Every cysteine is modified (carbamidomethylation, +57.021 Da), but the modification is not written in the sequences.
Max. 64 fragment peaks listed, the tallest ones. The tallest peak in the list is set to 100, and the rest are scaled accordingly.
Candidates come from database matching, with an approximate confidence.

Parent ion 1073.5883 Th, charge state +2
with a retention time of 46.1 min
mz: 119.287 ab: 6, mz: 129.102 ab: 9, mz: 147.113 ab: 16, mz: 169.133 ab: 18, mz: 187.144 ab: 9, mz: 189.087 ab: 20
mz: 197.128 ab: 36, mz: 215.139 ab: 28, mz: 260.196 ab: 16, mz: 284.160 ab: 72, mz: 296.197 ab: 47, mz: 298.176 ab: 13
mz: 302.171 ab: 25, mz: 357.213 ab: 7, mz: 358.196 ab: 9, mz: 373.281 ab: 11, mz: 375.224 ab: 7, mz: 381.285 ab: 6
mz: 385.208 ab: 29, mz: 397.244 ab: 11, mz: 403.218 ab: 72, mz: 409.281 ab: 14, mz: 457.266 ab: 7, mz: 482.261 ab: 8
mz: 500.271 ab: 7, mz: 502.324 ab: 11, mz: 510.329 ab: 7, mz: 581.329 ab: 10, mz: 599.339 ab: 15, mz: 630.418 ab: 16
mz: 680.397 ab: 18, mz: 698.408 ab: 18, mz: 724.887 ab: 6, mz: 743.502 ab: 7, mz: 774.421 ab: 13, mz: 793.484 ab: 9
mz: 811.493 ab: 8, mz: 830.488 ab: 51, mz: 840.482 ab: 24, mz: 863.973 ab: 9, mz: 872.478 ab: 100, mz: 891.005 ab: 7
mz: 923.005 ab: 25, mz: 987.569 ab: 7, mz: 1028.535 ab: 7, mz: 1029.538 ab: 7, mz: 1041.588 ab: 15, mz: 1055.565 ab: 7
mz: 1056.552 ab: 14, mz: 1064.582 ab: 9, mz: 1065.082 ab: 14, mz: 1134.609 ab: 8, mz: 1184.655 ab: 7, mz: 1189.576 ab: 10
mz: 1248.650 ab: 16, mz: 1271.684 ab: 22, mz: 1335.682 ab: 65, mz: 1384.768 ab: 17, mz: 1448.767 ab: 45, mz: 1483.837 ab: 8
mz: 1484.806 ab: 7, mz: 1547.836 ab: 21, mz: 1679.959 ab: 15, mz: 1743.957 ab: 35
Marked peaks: 147.113 = y1, 260.196 = y2, 373.281 = y3, 502.324 = y4, 630.418 = y5, 743.502 = y6, 987.569 = y8, 1134.609 = y9, 1248.650 = y10, 1335.682 = y11, 1448.767 = y12, 724.887 = y12++, 1547.836 = y13, 774.421 = y13++, 1743.957 = y15, 872.478 = y15++, 923.005 = y16++, 189.087 = b2, 302.171 = b3, 403.218 = b4, 500.271 = b5, 599.339 = b6, 698.408 = b7, 811.493 = b8, 129.102 = y1-H2O, 1184.655 = y10-CH4SO, 1271.684 = y11-CH4SO, 1384.768 = y12-CH4SO, 1483.837 = y13-CH4SO, 1679.959 = y15-CH4SO, 840.482 = y15-CH4SO++, 863.973 = y15-NH3++, 891.005 = y16-CH4SO++, 284.160 = b3-H2O, 385.208 = b4-H2O, 482.261 = b5-H2O, 581.329 = b6-H2O, 680.397 = b7-H2O, 793.484 = b8-H2O, 375.224 = a4, 1041.588 = prec-CH4SO++, 1064.582 = prec-H2O++, 1065.082 = prec-NH3++, 169.133 = internal PV-CO, 187.144 = internal TL-CO, 197.128 = internal PV, 215.139 = internal TL, 296.197 = internal PVV, 298.176 = internal TPV, 397.244 = internal TPVV, 409.281 = internal PVVI
Proposed peptide: STLTPVVISNM[Oxidation]DEIKELIK - very strong
Molecular formula: C94H164N22O32S | Error: +0.8 ppm | Explained intensity: 88% | Bond coverage: 16 of 18 | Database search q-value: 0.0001 | Precursor neutral mass: 2145.162 Da

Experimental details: Digestion was done with trypsin. Mass spectrometer: Orbitrap Exploris 480. Fragmentation method: HCD.